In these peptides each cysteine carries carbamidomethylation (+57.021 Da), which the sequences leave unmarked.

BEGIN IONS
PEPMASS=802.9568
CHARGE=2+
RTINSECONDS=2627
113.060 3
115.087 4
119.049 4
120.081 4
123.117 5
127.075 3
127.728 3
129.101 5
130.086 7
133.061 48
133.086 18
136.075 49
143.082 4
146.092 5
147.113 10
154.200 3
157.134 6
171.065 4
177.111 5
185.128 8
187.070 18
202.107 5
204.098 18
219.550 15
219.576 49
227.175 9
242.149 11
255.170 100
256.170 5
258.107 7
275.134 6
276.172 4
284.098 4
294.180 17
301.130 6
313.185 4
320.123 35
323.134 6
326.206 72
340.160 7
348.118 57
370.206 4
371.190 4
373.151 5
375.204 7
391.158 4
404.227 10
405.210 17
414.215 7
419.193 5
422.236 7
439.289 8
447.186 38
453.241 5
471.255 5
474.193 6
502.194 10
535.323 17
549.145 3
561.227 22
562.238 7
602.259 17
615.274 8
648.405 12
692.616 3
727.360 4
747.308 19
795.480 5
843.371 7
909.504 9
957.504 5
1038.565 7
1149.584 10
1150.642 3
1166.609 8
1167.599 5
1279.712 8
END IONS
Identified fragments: [(120.081, "imm. F"), (129.101, "y1-H2O"), (130.086, "y1-NH3"), (147.113, "y1"), (227.175, "a2"), (255.170, "b2"), (276.172, "y2-H2O"), (294.180, "y2"), (313.185, "internal ALQ"), (326.206, "b3"), (371.190, "internal LQE"), (373.151, "internal ENF-H2O"), (375.204, "internal NFL"), (391.158, "internal ENF"), (404.227, "y3-H2O"), (405.210, "y3-NH3"), (422.236, "y3"), (439.289, "b4"), (535.323, "y4"), (648.405, "y5"), (795.480, "y6"), (909.504, "y7"), (957.504, "b8"), (1038.565, "y8"), (1149.584, "y9-NH3"), (1166.609, "y9"), (1279.712, "y10")]
Leading candidate: [Formyl]-ILALQENFLLQFK (90%)
Modified residues: formylation on the N-terminus | Precursor error: +1.0 ppm | Explained intensity: 38% | Backbone bonds with an ion: 11 of 12 | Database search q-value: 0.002 | Precursor neutral mass: 1603.899 Da | Order not fixed by the main ion series: I1-L2

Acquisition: The sample was digested using trypsin. Run on Q Exactive HF, fragmented with HCD.